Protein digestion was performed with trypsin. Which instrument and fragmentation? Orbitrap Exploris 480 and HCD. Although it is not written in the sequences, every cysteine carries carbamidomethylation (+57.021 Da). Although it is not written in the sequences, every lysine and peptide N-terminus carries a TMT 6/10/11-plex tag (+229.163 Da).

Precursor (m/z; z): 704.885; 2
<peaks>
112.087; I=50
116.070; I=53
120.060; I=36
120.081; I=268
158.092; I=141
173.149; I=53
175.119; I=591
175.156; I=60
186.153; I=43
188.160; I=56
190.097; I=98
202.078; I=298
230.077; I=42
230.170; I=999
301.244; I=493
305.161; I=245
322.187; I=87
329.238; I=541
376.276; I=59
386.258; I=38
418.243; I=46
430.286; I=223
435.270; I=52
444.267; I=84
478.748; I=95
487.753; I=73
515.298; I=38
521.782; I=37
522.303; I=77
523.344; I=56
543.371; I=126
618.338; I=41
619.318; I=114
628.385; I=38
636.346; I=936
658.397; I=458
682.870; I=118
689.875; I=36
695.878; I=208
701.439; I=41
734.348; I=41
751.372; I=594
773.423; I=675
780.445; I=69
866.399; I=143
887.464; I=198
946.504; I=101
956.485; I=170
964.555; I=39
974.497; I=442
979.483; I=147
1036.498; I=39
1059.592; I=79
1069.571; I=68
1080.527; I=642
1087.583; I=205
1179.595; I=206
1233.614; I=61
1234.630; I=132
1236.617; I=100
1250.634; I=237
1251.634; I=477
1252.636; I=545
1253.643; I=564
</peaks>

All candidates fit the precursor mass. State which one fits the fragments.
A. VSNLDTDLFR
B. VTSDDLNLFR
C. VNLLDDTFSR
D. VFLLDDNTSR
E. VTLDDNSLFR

Option E, VTLDDNSLFR. b and y ions with a match: 8 for A, 10 for B, 4 for C, 4 for D and 17 for E.

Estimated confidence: 99%
Annotated peaks:
112.087	R-NH3 immonium
120.081	F immonium
158.092	y_1-NH3
175.119	y_1
230.077	DN internal
230.170	intact tag
301.244	a_1
305.161	y_2-NH3
322.187	y_2
329.238	b_1
418.243	y_3-NH3
430.286	b_2
435.270	y_3
522.303	y_4
543.371	b_3
618.338	y_5-H2O
619.318	y_5-NH3
636.346	y_5
658.397	b_4
695.878	prec-H2O²⁺
734.348	y_6-NH3
751.372	y_6
773.423	b_5
866.399	y_7
887.464	b_6
946.504	a_7
956.485	b_7-H2O
974.497	b_7
979.483	y_8
1059.592	a_8
1069.571	b_8-H2O
1080.527	y_9
1087.583	b_8